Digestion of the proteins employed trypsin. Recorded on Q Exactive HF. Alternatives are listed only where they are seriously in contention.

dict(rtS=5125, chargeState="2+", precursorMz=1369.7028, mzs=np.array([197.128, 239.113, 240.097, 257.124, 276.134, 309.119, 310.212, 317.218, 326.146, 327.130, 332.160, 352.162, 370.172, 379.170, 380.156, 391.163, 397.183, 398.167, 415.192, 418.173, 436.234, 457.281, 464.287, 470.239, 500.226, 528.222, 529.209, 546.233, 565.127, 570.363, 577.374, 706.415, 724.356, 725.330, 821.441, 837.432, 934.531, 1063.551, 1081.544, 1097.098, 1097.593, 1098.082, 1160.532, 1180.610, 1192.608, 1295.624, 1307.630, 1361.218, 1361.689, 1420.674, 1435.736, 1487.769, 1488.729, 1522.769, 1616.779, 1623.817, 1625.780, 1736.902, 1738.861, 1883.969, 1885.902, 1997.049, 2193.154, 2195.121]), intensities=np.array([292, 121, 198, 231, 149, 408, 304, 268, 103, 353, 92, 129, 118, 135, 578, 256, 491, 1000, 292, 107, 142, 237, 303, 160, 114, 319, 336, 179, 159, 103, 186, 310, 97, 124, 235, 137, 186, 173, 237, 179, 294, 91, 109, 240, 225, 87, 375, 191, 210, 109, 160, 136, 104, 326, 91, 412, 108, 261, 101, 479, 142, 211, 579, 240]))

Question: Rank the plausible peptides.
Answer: QQSAMPVIFLTSKDEEIDELFGLK (confident, 99%)

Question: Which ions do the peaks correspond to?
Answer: {"int PV": 197.128, "b2-H2O+": 239.113, "b2-NH3+": 240.097, "b2+": 257.124, "int PVI": 310.212, "y3+": 317.218, "b3-H2O+": 326.146, "b3-NH3+": 327.130, "b4-H2O+": 397.183, "b4-NH3+": 398.167, "b4+": 415.192, "int QSAM": 418.173, "int PVIF": 457.281, "y4+": 464.287, "b5-H2O+": 528.222, "b5-NH3+": 529.209, "b5+": 546.233, "int PVIFL": 570.363, "y5+": 577.374, "y6+": 706.415, "b7-H2O+": 724.356, "b7-NH3+": 725.330, "y7+": 821.441, "b8-H2O+": 837.432, "y8+": 934.531, "y9+": 1063.551, "y19++": 1097.098, "b10-H2O+": 1097.593, "y10+": 1192.608, "y11+": 1307.630, "y12+": 1435.736, "y13+": 1522.769, "y14+": 1623.817, "y15+": 1736.902, "y16+": 1883.969, "y17+": 1997.049, "y19+": 2193.154}